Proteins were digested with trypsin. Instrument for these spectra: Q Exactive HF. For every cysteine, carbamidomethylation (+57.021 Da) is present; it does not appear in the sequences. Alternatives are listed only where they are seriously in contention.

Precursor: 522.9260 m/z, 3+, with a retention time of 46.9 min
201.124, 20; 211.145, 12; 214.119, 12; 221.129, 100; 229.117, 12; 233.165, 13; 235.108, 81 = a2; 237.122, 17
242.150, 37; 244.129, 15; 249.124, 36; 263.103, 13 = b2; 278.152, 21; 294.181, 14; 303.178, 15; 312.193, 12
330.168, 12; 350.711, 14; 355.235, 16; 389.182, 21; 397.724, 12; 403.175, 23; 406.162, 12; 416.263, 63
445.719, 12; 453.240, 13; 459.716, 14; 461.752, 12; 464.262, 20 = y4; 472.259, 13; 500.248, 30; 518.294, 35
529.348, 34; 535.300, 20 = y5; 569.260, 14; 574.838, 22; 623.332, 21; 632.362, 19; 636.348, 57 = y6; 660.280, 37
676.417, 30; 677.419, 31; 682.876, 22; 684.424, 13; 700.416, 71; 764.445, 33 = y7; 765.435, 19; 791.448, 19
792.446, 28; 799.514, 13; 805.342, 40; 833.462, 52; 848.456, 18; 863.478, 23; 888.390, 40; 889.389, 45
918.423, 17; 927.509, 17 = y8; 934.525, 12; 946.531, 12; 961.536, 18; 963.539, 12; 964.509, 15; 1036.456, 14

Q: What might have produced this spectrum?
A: DFETFYKTAAFAR (confidence 99%)
Looks chimeric with: DRVECLDFILQR (3+), giving 303.178 y2, 416.263 y3, 500.248 b4, 529.348 y4, 660.280 b5, 676.417 y5, 791.448 y6, 888.390 b7